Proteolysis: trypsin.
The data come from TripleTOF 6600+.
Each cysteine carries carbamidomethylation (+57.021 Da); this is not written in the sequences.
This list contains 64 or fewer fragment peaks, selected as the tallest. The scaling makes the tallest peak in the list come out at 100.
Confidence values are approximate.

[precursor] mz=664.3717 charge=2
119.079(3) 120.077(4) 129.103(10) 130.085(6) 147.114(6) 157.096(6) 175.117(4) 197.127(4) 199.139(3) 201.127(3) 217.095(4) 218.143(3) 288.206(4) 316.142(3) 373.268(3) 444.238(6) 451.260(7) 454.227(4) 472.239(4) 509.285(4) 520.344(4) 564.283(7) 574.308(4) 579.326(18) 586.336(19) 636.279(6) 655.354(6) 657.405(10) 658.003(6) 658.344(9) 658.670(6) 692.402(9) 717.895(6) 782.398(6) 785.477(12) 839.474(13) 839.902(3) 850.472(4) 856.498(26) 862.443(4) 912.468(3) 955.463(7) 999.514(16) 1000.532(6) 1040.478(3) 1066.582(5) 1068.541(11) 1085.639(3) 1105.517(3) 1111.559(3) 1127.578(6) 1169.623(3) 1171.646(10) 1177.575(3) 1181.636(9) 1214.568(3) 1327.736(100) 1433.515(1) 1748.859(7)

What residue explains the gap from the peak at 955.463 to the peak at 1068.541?
Delta = 113.078; match: leucine or isoleucine (L/I) (residue mass 113.084).

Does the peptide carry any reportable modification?
No, there is none to report.

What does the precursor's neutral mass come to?
1326.729 Da, found by subtracting 1.00728 from the m/z and multiplying the difference by 2.

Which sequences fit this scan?
GVSDLAQHFLLK - secure, 99%

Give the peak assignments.
129.103 → a2+
130.085 → y1-NH3+
147.114 → y1+
157.096 → b2+
454.227 → b5-H2O+
472.239 → b5+
520.344 → y4+
586.336 → y10++
655.354 → parent-H2O++
657.405 → y5+
785.477 → y6+
839.474 → y7-NH3+
856.498 → y7+
955.463 → b9+
1068.541 → b10+
1171.646 → y10+
1181.636 → b11+
1327.736 → parent+

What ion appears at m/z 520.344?
m/z 520.344 is assigned as y4+, that is, the last 4 residues (FLLK), charge 1+.

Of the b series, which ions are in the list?
b2, b5, b9, b10 and b11.

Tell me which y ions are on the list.
y1, y4, y5, y6, y7 and y10.

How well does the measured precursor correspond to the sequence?
Calculation gives m/z 664.3721, hence an error of -0.6 ppm.